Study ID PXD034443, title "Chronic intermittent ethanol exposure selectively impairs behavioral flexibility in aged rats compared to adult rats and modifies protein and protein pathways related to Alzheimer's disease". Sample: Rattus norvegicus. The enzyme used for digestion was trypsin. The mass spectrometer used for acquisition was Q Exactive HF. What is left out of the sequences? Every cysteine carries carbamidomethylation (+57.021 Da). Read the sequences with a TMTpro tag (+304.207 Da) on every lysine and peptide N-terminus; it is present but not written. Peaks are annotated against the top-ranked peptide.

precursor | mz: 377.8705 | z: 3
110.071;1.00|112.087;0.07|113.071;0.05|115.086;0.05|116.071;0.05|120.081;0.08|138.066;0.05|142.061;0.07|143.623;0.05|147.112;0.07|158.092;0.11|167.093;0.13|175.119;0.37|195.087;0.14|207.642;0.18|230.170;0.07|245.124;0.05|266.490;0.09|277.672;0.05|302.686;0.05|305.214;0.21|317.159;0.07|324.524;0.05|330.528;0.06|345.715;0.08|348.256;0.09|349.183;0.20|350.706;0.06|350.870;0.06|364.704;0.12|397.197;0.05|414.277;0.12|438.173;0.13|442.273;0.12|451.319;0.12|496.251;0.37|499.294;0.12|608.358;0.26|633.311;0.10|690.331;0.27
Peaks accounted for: 110.071 immonium H, 112.087 immonium R-NH3, 120.081 immonium F, 158.092 y1-NH3, 167.093 int(GH-CO), 175.119 y1, 195.087 int(GH), 245.124 y2-NH3, 305.214 cleaved tag, 317.159 y5²⁺, 349.183 y3, 414.277 a1, 442.273 b1, 496.251 y4, 499.294 b2, 608.358 a3, 633.311 y5, 690.331 y6
Candidate: HGHFSSR, probability 0.99
Modified residues: only the fixed ones
Mass error: -0.8 ppm
Explained intensity: 69%
Bond coverage: 5 of 6
Protein: Unconventional myosin-Id (Myo1d, Q63357)
Protein's organism: Rattus norvegicus